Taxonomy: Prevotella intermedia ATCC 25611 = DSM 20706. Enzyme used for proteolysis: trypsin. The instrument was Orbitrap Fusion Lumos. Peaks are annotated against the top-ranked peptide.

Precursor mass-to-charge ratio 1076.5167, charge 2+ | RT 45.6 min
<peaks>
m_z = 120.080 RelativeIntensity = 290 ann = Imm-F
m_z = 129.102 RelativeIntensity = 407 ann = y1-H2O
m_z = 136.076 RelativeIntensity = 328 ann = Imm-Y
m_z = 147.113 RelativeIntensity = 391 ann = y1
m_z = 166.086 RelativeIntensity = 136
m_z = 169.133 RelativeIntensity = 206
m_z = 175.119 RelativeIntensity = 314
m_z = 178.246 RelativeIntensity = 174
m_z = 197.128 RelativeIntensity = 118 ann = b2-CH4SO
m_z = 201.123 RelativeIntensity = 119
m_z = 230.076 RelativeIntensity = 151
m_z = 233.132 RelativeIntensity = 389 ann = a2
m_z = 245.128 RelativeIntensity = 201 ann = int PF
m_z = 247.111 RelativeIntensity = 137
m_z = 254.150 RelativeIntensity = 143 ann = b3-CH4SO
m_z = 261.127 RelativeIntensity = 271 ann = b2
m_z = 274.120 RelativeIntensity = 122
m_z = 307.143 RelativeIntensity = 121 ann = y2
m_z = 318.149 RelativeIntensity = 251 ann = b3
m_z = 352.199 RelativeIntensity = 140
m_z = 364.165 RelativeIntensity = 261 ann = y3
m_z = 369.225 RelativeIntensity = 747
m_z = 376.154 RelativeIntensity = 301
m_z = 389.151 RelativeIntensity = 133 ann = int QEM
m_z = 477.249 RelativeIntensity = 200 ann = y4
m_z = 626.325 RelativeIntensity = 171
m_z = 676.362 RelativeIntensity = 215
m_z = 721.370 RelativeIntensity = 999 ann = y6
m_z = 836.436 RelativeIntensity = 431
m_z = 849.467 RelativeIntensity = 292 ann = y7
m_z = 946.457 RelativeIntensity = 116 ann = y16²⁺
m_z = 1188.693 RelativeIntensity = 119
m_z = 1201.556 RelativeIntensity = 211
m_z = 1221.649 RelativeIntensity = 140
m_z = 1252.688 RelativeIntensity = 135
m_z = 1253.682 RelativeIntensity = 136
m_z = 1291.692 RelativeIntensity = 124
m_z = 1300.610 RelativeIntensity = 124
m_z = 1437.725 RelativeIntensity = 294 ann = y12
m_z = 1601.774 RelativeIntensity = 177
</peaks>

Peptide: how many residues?
18 residues.

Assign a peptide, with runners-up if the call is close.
{"M(+15.99)IGSFYSQEMLKPFIGC(+57.02)K": "confident, 98%"}

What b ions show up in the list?
b2 and b3.

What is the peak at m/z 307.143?
Peak m/z 307.143 -> y2: the last 2 residues (CK), charge 1+.